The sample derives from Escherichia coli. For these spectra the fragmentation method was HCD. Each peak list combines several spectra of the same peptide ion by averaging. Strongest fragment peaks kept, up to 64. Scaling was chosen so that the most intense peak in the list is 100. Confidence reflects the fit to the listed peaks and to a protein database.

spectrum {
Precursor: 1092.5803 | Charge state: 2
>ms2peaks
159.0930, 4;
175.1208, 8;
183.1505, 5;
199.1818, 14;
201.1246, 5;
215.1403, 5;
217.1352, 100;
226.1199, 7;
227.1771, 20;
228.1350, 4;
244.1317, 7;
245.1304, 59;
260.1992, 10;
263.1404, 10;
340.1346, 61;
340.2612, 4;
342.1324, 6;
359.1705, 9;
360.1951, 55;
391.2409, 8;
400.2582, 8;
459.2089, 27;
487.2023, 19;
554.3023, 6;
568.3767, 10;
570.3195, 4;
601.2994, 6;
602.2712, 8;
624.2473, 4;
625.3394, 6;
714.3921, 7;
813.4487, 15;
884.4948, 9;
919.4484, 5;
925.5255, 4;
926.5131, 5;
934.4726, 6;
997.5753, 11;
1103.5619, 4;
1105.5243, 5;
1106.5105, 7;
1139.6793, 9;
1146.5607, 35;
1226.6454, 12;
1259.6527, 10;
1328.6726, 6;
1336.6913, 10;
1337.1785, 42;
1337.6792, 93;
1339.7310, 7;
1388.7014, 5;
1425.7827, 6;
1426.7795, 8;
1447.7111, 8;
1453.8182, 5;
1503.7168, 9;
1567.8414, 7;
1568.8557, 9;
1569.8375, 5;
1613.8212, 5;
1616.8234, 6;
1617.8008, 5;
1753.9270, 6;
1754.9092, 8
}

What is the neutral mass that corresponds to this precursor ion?
Multiplying (m/z − 1.00728) by 2 gives a neutral mass of 2183.146 Da.

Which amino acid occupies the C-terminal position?
K, that is, lysine.

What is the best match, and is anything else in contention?
* IIIDLLDELPDSETDELLK, confident

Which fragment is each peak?
199.1818 a_2 | 227.1771 b_2 | 260.1992 y_2 | 340.2612 b_3 | 459.2089 internal-TDEL | 568.3767 b_5 | 925.5255 b_8 | 926.5131 b_8 13C | 934.4726 y_8 | 1146.5607 y_10 | 1259.6527 y_11 | 1388.7014 y_12 | 1503.7168 y_13 | 1567.8414 b_14 | 1568.8557 b_14 13C | 1569.8375 b_14 13C2 | 1616.8234 y_14 | 1617.8008 y_14 13C

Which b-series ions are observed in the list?
b2, b3, b5, b8 and b14.